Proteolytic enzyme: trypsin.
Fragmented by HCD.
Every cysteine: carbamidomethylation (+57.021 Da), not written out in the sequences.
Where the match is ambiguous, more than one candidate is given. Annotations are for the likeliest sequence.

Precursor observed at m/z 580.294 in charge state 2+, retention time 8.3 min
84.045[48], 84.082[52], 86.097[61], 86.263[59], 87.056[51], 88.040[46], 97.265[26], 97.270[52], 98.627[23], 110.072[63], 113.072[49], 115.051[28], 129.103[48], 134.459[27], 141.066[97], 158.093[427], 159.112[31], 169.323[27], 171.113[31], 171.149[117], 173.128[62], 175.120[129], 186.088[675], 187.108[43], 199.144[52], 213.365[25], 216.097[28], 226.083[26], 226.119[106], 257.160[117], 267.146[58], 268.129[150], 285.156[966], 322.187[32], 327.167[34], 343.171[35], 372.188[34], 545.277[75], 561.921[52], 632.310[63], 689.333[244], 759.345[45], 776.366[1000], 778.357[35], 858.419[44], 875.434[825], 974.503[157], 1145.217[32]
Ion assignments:
84.045  Q-NH3 immonium
87.056  a1
158.093  a2
159.112  VS-CO internal
171.113  AV internal
171.149  VV-CO internal
175.120  y1
186.088  b2
187.108  VS internal
199.144  VV internal
257.160  a3
267.146  b3-H2O
268.129  b3-NH3
285.156  b3
343.171  y3-NH3
545.277  y5
632.310  y6
689.333  y7
759.345  y8-NH3
776.366  y8
875.434  y9
974.503  y10
ID: NAVVSGSGQNAR (prob. 0.99)
Mods: none | Chemical formula: C45H78N18O18 | Calculated monoisotopic mass: 1158.5741 Da | Share of listed intensity explained: 82% | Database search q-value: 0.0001 | Residues whose order the peaks leave open: N1-A2, G8-A11